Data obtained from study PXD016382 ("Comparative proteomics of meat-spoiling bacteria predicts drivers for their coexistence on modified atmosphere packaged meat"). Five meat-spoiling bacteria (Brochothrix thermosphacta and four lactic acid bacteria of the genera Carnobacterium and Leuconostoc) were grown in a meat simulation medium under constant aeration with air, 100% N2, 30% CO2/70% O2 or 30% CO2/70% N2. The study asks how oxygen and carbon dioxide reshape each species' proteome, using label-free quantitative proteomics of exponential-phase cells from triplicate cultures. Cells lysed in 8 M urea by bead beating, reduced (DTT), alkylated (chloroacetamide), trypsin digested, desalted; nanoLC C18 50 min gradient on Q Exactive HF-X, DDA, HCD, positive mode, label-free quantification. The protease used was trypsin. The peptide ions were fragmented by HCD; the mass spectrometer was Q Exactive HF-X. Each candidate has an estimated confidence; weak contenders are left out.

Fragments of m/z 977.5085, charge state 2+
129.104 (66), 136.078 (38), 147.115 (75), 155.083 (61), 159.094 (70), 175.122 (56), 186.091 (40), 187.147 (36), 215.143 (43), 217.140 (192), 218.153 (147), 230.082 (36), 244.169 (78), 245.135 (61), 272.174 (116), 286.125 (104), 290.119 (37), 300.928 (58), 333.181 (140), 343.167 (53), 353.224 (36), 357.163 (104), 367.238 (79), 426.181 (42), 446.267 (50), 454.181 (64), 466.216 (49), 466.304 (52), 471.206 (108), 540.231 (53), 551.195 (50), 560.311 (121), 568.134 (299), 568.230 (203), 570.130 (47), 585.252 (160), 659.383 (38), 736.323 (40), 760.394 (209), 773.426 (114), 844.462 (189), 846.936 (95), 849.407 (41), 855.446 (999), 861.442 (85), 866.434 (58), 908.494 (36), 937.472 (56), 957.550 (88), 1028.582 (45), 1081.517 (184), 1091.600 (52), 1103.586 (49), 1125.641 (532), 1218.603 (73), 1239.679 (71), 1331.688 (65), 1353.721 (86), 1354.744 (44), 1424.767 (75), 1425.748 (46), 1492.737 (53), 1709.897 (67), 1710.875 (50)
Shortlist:
1. MIPGMANNPALANVNIDAK, 0.99
Modifications: none | Formula: C83H140N24O26S2 | Calculated mass: 1952.9812 Da | Explained intensity: 60% | Bonds covered: 15 of 18 | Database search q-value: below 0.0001 | Precursor neutral mass: 1953.002 Da
Fragment ions: y1-18 (129.10); y1 (147.12); internal PG (155.08); internal AN (186.09); a2 (217.14); y2 (218.15); b2 (245.14); internal PGM (286.13); y3 (333.18); internal NID (343.17); internal PALA (353.22); internal PGMA (357.16); y4 (446.27); internal PGMAN (471.21); y5 (560.31); internal PGMANN (585.25); y6 (659.38); y7 (773.43); y8 (844.46); y17-17^2 (846.94); y17^2 (855.45); y9 (957.55); y10 (1028.58); y11 (1125.64); y12 (1239.68); y13 (1353.72); y14 (1424.77); y17 (1709.90)